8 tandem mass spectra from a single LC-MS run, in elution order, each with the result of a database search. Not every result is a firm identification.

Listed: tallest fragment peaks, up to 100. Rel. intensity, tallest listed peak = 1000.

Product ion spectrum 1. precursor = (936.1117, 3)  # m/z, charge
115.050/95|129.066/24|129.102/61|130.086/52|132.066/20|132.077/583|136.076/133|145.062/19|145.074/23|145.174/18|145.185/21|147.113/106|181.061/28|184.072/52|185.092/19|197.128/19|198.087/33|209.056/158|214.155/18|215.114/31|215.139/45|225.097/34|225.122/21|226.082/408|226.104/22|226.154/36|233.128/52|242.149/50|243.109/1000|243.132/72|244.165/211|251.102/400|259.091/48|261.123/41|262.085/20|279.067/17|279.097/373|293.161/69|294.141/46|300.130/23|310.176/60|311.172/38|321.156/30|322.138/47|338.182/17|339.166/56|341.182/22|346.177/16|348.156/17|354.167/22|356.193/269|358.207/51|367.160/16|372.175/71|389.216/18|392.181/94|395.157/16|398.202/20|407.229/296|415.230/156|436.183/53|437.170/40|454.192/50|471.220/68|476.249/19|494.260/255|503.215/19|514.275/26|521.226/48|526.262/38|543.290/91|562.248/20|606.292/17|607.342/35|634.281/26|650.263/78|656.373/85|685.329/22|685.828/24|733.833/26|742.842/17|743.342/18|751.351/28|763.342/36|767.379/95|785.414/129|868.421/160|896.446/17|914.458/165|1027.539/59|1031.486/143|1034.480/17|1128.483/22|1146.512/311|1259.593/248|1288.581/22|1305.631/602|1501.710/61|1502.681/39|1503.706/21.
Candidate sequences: {"PM(+15.99)TESLGEGQGQAAKDYIEELQGNPK": 0.85, "anything else": 0.15}
Modifications: oxidation on M2 | Error: +0.2 ppm | Bond coverage: 10 of 25 | Cleavage: one end was not made by the enzyme
Labelled peaks: 129.102 is y1-H2O; 130.086 is y1-NH3; 136.076 is immonium Y; 147.113 is y1; 226.154 is y2-H2O; 243.109 is internal GQG; 244.165 is y2; 300.130 is internal QGN; 341.182 is y3-NH3; 354.167 is internal IEE-H2O; 358.207 is y3; 372.175 is internal IEE; 392.181 is internal DYI; 398.202 is y4-NH3; 415.230 is y4; 514.275 is y9++; 521.226 is internal DYIE; 526.262 is y5-NH3; 543.290 is y5; 656.373 is y6; 742.842 is b15-NH3++; 743.342 is b15-NH3++ M+1; 751.351 is b15++; 785.414 is y7; 896.446 is y8-H2O; 914.458 is y8; 1027.539 is y9; 1305.631 is y11

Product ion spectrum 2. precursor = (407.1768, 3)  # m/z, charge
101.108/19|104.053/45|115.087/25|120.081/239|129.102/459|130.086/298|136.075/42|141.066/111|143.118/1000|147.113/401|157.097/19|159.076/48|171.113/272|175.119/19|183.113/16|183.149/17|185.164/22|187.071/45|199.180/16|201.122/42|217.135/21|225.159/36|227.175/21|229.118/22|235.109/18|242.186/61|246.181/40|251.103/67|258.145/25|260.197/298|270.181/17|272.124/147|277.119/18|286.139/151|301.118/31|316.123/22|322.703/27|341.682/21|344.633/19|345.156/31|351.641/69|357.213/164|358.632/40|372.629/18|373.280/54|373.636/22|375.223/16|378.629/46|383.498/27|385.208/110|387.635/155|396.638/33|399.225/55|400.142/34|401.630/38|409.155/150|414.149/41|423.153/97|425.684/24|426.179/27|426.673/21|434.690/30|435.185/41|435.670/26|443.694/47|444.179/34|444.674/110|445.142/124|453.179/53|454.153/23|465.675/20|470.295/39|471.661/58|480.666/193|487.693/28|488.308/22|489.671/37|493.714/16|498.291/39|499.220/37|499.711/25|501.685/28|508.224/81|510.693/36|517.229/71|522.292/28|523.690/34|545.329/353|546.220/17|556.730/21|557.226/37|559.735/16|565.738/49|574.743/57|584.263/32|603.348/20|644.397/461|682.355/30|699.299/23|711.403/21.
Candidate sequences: {"ADFSGISEDLK + a calcium ion in place of two protons (+37.947 Da) (site open)": 0.90}
Labelled peaks: 101.108 is immonium K; 120.081 is immonium F; 129.102 is y1-H2O; 130.086 is y1-NH3; 147.113 is y1; 159.076 is a2; 187.071 is b2; 242.186 is y2-H2O; 258.145 is internal SGI; 260.197 is y2; 345.156 is y9+++; 357.213 is y3-H2O; 375.223 is y3; 383.498 is y10+++; 434.690 is y8-H2O++; 435.185 is y8-NH3++; 443.694 is y8++; 508.224 is y9-H2O++; 517.229 is y9++; 565.738 is y10-H2O++; 574.743 is y10++

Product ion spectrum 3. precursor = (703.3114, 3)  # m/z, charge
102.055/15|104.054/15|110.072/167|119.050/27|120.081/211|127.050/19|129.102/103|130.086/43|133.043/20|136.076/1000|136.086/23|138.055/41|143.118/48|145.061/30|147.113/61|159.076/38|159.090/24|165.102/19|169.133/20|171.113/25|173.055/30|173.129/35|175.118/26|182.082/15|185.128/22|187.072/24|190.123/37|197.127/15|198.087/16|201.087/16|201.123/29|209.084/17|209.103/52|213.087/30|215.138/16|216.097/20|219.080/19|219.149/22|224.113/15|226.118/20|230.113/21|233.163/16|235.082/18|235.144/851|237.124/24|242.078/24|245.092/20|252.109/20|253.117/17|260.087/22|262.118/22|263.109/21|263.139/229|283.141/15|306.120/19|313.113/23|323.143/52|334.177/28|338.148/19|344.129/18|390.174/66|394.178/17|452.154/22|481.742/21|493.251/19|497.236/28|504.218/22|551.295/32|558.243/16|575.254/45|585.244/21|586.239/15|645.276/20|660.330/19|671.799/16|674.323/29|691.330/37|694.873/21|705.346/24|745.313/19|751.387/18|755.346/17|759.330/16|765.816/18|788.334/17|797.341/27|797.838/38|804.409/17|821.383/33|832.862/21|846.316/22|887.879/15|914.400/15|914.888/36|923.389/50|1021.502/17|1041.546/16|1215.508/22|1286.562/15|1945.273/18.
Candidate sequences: {"YVASGDSAAAGDSLFVANHAY + a sodium ion in place of a proton (+21.982 Da) (site open)": 0.90}
Labelled peaks: 110.072 is immonium H; 120.081 is immonium F; 127.050 is internal SG-H2O; 136.076 is immonium Y; 143.118 is internal VA-CO; 145.061 is internal SG; 159.076 is internal AS; 171.113 is internal VA; 173.055 is internal GD; 173.129 is internal SL-CO; 182.082 is y1; 198.087 is internal ASG-H2O; 201.123 is internal SL; 209.103 is internal HA; 216.097 is internal ASG; 224.113 is internal NH-CO; 230.113 is internal SAA; 235.144 is a2; 242.078 is internal SGD-H2O; 252.109 is internal NH; 253.117 is y2; 260.087 is internal SGD; 263.139 is b2; 323.143 is internal ANH; 334.177 is b3; 390.174 is y3; 394.178 is internal ANHA; 504.218 is y4; 575.254 is y5; 674.323 is y6; 821.383 is y7; 887.879 is y18++; 914.400 is y19-H2O++; 914.888 is y19-NH3++; 923.389 is y19++; 1021.502 is y9; 1286.562 is y12

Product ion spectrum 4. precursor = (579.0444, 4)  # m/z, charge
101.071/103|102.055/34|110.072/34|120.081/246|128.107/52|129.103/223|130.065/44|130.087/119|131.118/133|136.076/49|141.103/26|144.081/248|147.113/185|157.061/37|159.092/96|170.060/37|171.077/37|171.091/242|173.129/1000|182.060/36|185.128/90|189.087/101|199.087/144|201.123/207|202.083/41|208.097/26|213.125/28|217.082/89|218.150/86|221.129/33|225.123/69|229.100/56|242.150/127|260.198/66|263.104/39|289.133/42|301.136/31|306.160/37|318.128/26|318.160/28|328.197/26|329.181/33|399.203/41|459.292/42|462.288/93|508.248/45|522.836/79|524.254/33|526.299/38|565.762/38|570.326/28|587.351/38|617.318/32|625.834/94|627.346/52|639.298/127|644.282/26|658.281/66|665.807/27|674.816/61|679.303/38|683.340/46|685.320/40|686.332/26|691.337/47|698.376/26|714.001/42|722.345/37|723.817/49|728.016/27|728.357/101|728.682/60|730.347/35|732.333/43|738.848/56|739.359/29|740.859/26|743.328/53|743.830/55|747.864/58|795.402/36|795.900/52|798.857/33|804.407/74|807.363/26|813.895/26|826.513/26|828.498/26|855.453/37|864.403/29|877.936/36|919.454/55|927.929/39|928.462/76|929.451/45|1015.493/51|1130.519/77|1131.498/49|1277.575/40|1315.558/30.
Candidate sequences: {"IQSETFLEDGKAQLQQIQAK plus a potassium ion in place of a proton (+37.956 Da), site not determined": 0.90}
Labelled peaks: 101.071 is immonium Q; 102.055 is immonium E; 120.081 is immonium F; 129.103 is y1-H2O; 130.087 is y1-NH3; 147.113 is y1; 201.123 is y2-NH3; 218.150 is y2; 225.123 is b2-NH3; 242.150 is b2; 318.128 is internal SET; 328.197 is y3-H2O; 329.181 is b3; 459.292 is y4; 570.326 is y5-NH3; 587.351 is y5; 679.303 is b12++; 683.340 is y12++; 691.337 is y18+++; 698.376 is y6-NH3; 739.359 is y13-NH3++; 743.328 is b13++; 743.830 is b13++ M+1; 747.864 is y13++; 795.402 is y14-H2O++; 795.900 is y14-NH3++; 804.407 is y14++; 828.498 is y7; 877.936 is y15++; 919.454 is y16-H2O++; 927.929 is b16++; 928.462 is y16++

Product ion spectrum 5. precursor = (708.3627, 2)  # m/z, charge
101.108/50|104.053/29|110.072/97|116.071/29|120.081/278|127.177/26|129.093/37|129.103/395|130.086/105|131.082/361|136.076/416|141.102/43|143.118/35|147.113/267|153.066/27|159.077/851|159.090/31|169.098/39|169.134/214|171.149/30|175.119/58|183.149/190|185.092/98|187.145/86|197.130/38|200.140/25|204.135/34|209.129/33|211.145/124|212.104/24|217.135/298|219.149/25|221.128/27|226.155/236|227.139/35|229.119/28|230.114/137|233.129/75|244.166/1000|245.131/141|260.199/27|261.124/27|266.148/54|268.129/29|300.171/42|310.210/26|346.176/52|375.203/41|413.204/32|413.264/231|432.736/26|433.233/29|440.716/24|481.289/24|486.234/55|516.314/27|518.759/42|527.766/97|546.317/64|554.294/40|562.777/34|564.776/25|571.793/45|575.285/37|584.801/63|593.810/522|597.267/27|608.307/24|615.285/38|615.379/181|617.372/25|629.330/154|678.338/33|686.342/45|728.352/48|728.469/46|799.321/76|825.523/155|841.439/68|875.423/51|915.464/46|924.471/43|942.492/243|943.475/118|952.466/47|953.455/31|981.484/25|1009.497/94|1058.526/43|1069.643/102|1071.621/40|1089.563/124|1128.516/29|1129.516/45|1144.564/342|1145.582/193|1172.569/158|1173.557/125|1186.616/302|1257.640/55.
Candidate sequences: {"SAAPFTLIEGYPK plus a sodium ion in place of a proton (+21.982 Da), site not determined": 0.90}
Labelled peaks: 101.108 is immonium K; 120.081 is immonium F; 129.103 is y1-H2O; 130.086 is y1-NH3; 131.082 is a2; 136.076 is immonium Y; 141.102 is internal AP-CO; 147.113 is y1; 159.077 is b2; 169.098 is internal AP; 212.104 is b3-H2O; 217.135 is internal PF-CO; 226.155 is y2-H2O; 227.139 is y2-NH3; 230.114 is b3; 233.129 is internal YP-CO; 244.166 is y2; 245.131 is internal PF; 261.124 is internal YP; 346.176 is internal PFT; 575.285 is b6; 584.801 is y10-H2O++; 593.810 is y10++; 597.267 is y5-H2O; 629.330 is y11++; 728.352 is y6; 841.439 is y7; 924.471 is y8-H2O; 942.492 is y8; 952.466 is b9; 1009.497 is b10; 1089.563 is y9; 1144.564 is a11; 1172.569 is b11; 1186.616 is y10; 1257.640 is y11

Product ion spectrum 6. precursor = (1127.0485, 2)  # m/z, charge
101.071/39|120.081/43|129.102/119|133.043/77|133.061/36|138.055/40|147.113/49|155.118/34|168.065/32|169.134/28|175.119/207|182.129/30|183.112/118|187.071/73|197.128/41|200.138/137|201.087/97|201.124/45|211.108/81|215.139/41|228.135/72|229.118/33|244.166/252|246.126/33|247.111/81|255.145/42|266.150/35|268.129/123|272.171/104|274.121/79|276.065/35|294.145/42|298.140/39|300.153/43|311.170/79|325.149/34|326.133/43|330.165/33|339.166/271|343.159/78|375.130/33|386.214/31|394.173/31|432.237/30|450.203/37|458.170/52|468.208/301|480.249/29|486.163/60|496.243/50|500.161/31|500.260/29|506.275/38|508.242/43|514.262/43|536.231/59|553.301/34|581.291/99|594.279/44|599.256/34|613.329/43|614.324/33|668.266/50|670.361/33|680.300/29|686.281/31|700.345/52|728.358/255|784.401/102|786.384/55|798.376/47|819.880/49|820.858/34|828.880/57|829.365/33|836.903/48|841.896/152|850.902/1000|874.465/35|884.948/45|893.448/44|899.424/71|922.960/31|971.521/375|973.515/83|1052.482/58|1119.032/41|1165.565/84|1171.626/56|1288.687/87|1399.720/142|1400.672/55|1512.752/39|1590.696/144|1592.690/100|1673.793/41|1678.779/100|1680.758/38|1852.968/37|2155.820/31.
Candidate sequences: {"LN(-17.03)GAEIC(+57.02)IGDSLKDNGINNPR": 0.70, "anything else": 0.30}
Labelled peaks: 133.043 is immonium C(cam); 175.119 is y1; 183.112 is a2; 211.108 is b2; 255.145 is y2-NH3; 268.129 is b3; 272.171 is y2; 311.170 is a4; 339.166 is b4; 386.214 is y3; 450.203 is b5-H2O; 468.208 is b5; 500.260 is y4; 553.301 is a6; 581.291 is b6; 614.324 is y11++; 670.361 is y6; 700.345 is y13++; 784.401 is y7; 836.903 is y15++; 893.448 is y16++; 899.424 is y8

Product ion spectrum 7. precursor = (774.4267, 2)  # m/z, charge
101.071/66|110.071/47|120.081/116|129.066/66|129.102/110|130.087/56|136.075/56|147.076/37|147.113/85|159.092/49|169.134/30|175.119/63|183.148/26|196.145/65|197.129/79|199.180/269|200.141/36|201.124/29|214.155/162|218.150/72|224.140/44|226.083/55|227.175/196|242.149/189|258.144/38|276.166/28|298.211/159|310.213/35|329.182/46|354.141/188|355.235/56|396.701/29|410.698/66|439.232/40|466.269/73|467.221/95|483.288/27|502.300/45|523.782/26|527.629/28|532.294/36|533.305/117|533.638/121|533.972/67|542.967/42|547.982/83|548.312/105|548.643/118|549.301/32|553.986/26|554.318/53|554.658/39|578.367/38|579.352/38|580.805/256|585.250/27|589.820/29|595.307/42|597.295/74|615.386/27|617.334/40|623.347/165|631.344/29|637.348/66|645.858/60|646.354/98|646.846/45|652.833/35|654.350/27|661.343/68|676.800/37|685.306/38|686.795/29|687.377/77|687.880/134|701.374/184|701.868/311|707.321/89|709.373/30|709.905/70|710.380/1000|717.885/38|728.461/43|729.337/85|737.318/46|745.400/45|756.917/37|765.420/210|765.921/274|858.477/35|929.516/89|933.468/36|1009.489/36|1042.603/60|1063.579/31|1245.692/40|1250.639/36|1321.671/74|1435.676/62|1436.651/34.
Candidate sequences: {"IIAIQNEILNLQK with a calcium ion in place of two protons (+37.947 Da) (unlocalised)": 0.90}
Labelled peaks: 101.071 is immonium Q; 129.102 is y1-H2O; 130.087 is y1-NH3; 147.113 is y1; 199.180 is a2; 227.175 is b2; 258.144 is y2-NH3; 298.211 is b3; 439.232 is y7-H2O++; 502.300 is y4; 615.386 is y5; 652.833 is y11-NH3++; 661.343 is y11++; 709.373 is y12-NH3++; 717.885 is y12++; 728.461 is y6; 765.420 is parent-H2O++; 765.921 is parent-NH3++; 933.468 is b8; 1009.489 is y8; 1250.639 is y10; 1321.671 is y11

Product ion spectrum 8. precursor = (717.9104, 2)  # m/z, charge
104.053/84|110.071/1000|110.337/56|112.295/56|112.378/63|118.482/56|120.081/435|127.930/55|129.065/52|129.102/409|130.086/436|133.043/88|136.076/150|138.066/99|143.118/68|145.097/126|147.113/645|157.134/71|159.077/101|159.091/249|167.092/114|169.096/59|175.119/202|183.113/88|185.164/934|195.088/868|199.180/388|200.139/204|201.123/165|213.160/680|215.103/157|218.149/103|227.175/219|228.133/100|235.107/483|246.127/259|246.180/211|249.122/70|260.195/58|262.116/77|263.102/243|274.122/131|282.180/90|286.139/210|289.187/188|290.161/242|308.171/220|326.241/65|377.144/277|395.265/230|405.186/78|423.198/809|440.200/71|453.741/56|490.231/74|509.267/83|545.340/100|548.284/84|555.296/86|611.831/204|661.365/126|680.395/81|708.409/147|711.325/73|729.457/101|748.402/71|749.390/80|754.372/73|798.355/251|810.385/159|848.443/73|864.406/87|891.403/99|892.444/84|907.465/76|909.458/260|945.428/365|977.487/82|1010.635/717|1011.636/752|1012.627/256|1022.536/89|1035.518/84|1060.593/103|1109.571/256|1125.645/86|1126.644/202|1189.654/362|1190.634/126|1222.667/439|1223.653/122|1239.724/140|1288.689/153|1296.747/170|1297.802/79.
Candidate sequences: {"LVLSIVALNDEVK with a sodium ion in place of a proton (+21.982 Da); the site is not settled": 0.90}
Labelled peaks: 129.102 is y1-H2O; 130.086 is y1-NH3; 147.113 is y1; 185.164 is a2; 213.160 is b2; 246.180 is y2; 326.241 is b3; 395.265 is b4-H2O; 555.296 is y10++; 611.831 is y11++; 661.365 is y12++; 810.385 is y7; 892.444 is y8-NH3; 909.458 is y8; 1022.536 is y9; 1060.593 is b10; 1109.571 is y10; 1189.654 is b11; 1222.667 is y11; 1288.689 is b12

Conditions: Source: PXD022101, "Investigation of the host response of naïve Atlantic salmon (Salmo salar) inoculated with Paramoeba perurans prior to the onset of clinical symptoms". The sample originates from Salmo salar. Sample details: material: blood serum. The protease used was trypsin. MS instrument: Q Exactive | fragmentation: HCD.